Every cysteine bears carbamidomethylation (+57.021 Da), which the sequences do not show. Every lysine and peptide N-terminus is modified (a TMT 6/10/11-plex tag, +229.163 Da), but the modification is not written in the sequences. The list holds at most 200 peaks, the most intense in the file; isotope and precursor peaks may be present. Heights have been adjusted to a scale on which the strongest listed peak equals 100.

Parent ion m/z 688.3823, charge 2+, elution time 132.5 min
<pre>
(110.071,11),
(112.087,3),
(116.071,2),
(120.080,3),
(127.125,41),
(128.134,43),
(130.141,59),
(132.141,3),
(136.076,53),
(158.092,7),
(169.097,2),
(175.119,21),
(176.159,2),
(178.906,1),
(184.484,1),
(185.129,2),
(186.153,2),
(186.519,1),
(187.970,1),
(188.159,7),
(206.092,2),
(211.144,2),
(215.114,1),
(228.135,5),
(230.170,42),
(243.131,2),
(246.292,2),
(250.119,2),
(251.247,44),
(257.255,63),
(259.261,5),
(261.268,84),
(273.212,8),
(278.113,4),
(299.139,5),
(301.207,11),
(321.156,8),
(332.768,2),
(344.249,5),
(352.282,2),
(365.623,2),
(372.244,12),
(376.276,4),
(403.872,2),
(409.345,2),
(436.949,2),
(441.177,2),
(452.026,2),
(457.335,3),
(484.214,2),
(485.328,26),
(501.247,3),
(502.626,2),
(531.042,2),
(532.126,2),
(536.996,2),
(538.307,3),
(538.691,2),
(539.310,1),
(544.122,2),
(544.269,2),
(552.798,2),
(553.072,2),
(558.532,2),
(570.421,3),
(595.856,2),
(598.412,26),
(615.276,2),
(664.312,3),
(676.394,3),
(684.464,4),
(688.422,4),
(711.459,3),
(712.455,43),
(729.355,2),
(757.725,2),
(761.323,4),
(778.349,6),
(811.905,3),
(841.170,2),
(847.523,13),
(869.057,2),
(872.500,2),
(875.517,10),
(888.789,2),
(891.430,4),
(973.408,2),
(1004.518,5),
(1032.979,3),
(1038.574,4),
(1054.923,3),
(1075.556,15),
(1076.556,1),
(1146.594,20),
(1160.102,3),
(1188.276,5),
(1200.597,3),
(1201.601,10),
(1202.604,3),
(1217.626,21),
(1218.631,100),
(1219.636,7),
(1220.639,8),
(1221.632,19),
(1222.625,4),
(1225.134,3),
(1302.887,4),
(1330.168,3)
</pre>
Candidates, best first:
#1 AALLNYYYR (confidence 99%)
Modified residues: only the fixed ones
Molecular formula: C63[13C]4H99N14[15N]O16
Matched intensity: 47%
Backbone bonds with an ion: 8 of 8
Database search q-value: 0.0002
Measured neutral mass: 1374.750 Da
Interpreted peaks: 175.119 [y1], 501.247 [y3], 664.312 [y4], 778.349 [y5], 891.430 [y6], 1004.518 [y7], 1075.556 [y8], 301.207 [b1], 372.244 [b2], 485.328 [b3], 598.412 [b4], 712.455 [b5], 875.517 [b6], 1038.574 [b7], 158.092 [y1-NH3], 321.156 [y2-NH3], 484.214 [y3-NH3], 761.323 [y5-NH3], 273.212 [a1], 344.249 [a2], 457.335 [a3], 570.421 [a4], 684.464 [a5], 847.523 [a6], 441.177 [internal NYY], 112.087 [immonium R-NH3], 136.076 [immonium Y], 230.170 [cleaved tag], 127.125 [reporter ion], 128.134 [reporter ion], 130.141 [reporter ion], 1076.556 [y8 isotope]

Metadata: Sample organism: Mytilus galloprovincialis. The sample: run type: fraction series; material: gills; mixed conditions: control, solvent control (acetone) and TDCPP 10 µg/L at 7 and 28 days; extract: high pH reversed-phase peptide fraction; fraction: fraction 7. Enzymatic digestion was performed using trypsin. Instrument | LTQ Orbitrap Elite.